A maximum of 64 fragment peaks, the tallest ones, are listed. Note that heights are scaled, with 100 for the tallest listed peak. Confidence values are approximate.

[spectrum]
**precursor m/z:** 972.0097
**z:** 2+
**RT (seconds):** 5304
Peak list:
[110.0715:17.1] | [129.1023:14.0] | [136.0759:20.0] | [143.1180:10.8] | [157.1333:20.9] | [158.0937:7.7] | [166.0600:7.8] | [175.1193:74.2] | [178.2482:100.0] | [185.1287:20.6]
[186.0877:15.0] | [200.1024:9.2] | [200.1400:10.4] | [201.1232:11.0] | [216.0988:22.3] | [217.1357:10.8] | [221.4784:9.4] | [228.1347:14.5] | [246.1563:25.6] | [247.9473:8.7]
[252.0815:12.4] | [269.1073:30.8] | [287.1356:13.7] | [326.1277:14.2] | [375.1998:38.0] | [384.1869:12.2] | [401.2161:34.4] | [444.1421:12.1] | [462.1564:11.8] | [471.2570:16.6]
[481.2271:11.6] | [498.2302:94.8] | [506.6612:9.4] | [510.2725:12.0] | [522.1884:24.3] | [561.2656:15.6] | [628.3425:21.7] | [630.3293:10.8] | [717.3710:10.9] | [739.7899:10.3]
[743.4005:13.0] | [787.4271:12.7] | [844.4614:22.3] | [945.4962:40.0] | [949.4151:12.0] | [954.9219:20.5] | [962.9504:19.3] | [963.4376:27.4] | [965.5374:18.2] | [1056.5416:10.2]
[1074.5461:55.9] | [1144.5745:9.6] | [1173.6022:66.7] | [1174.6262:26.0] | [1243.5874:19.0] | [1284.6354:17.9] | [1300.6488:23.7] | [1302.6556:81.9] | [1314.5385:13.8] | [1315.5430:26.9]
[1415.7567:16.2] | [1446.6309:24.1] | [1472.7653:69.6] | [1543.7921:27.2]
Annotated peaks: 157.1333 [a2], 158.0937 [y1-NH3], 175.1193 [y1], 185.1287 [b2], 200.1024 [int(QA)], 201.1232 [int(LS)], 216.0988 [int(SQ)], 246.1563 [y2], 287.1356 [int(SQA)], 375.1998 [y3], 471.2570 [b5], 510.2725 [b6-H2O], 561.2656 [y5], 787.4271 [y7], 844.4614 [y8], 945.4962 [y9], 1056.5416 [y10-H2O], 1074.5461 [y10], 1173.6022 [y11], 1284.6354 [y12-H2O], 1302.6556 [y12], 1415.7567 [y13], 1472.7653 [y14], 1543.7921 [y15]
What it could be:
  ALSQAGIEVETGLLADEAR (confidence 99%)
Modifications: none
Formula: C82H139N23O31
Theoretical neutral mass: 1942.0007 Da
Bond coverage: 14 of 18
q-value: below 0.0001
Precursor neutral mass: 1942.005 Da

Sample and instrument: In terms of species, the sample is from Moorella thermoacetica ATCC 39073. Recorded for this sample: strain: ATCC 39073. The peptides come from proteins digested with trypsin. The mass spectrometer used was Orbitrap Fusion Lumos, with HCD as the fragmentation method.